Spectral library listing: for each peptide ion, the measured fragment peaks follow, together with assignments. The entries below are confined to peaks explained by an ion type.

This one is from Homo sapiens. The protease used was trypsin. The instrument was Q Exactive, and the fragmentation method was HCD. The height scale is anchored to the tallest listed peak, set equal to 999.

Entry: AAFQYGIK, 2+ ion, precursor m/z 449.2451
ion 120.08: 971 <F immonium>
ion 129.10: 272 <y1-H2O>
ion 130.09: 153 <y1-NH3>
ion 136.08: 123 <Y immonium>
ion 143.08: 423 <b2>
ion 147.11: 239 <y1>
ion 191.12: 175 <int AF-CO>
ion 219.11: 49 <int AF>
ion 260.20: 91 <y2>
ion 276.13: 284 <int FQ>
ion 317.22: 248 <y3>
ion 347.17: 55 <int AFQ>
ion 369.69: 58 <y6-NH3^2>
ion 378.21: 133 <y6^2>
ion 439.20: 53 <int FQY>
ion 480.28: 721 <y4>
ion 496.22: 123 <int FQYG>
ion 591.31: 307 <y5-NH3>
ion 608.34: 391 <y5>
ion 755.41: 999 <y6>
ion 826.45: 223 <y7>
Assignment confidence: 0.99